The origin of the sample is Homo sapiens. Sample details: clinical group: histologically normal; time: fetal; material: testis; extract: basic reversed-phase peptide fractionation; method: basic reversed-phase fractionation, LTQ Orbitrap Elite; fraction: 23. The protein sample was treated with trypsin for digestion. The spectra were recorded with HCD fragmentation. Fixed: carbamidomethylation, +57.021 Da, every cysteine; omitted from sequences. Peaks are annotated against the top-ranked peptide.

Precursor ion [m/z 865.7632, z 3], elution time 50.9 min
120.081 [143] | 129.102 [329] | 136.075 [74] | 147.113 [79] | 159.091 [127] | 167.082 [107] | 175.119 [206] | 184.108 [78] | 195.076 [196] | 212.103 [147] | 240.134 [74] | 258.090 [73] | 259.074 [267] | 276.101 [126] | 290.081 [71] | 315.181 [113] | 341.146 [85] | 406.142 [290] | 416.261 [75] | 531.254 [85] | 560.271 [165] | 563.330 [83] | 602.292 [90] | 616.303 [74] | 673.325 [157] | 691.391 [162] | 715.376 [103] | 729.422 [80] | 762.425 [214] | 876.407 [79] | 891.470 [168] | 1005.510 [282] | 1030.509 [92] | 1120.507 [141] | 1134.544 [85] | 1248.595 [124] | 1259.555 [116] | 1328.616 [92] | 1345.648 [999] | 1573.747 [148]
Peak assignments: y1 175.119, y3 416.261, y4 563.330, y5 691.391, y6 762.425, y7 891.470, y8 1005.510, y9 1134.544, y10 1248.595, y11 1345.648, y11++ 673.325, y13 1573.747, y17++ 1030.509, b2 276.101, y11-NH3 1328.616, b2-CH4SO 212.103, b2-H2O 258.090, b2-NH3 259.074, b3-NH3 406.142, b7-H2O 876.407, b9-NH3 1120.507, b9-H2O++ 560.271, internal WK 315.181, internal PNE 341.146, internal TWKD 531.254, immonium F 120.081, immonium W 159.091
Candidates, best first:
1. QM(+15.99)FLATWKDIPNENEAQFQIR, very high
Mods: oxidation on M2
Chemical formula: C116H175N31O35S
Calculated mass: 2594.2588 Da
Cleavages seen: 13 of 20
From protein: AP-1 complex subunit beta-1 (AP1B1, Q10567)
Position in protein: 844-864